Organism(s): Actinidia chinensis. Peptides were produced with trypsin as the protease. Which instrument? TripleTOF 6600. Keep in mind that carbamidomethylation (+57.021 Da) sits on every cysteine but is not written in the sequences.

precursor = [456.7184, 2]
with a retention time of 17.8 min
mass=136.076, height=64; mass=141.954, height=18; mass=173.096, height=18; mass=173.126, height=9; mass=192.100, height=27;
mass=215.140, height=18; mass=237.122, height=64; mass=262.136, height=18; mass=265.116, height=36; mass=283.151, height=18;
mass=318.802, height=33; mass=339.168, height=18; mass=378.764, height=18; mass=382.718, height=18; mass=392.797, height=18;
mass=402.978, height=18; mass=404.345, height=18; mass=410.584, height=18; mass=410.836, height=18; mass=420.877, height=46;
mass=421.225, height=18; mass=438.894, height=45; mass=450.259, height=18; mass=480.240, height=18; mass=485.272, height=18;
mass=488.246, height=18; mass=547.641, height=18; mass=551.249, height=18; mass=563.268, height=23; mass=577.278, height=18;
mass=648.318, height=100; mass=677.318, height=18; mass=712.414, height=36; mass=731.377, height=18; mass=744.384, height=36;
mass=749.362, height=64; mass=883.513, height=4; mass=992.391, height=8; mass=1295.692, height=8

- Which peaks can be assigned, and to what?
  y2 (262.136); y5 (577.278); y6 (648.318); y7 (749.362); b2 (265.116); a2 (237.122); Y immonium (136.076)

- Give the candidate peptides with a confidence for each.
  YTADLSDK
Probability correct: 95%

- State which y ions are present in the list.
  y2, y5, y6 and y7.

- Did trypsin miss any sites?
  None.

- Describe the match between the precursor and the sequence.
  Using the theoretical m/z of 456.7191, one obtains an error of -1.5 ppm.

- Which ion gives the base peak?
  m/z 648.318: y6, the last 6 residues (ADLSDK), charge 1+.